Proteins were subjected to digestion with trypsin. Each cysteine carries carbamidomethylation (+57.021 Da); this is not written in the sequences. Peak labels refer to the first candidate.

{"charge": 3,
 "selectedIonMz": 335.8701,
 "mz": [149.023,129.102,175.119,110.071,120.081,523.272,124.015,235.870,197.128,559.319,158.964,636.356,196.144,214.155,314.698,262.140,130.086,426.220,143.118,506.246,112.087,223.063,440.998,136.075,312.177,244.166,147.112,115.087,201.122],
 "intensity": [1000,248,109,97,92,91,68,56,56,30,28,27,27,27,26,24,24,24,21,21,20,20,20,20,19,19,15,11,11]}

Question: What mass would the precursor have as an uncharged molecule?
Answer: 1004.588 Da, calculated as (m/z − 1.00728) × 3.

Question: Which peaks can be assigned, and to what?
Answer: 110.071 -> imm H | 112.087 -> imm R-NH3 | 175.119 -> y1 | 262.140 -> y4++ | 312.177 -> y2 | 426.220 -> y3 | 506.246 -> y4-NH3 | 523.272 -> y4 | 636.356 -> y5

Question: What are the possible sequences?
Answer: {"LKQLPNHR": "99%"}

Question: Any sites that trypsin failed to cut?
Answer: 1 left uncut: after K2.

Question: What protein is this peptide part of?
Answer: Putative protein-lysine deacylase ABHD14B (Abhd14b, Q6DGG1), residues 172 to 179 (shared; other genes: 1).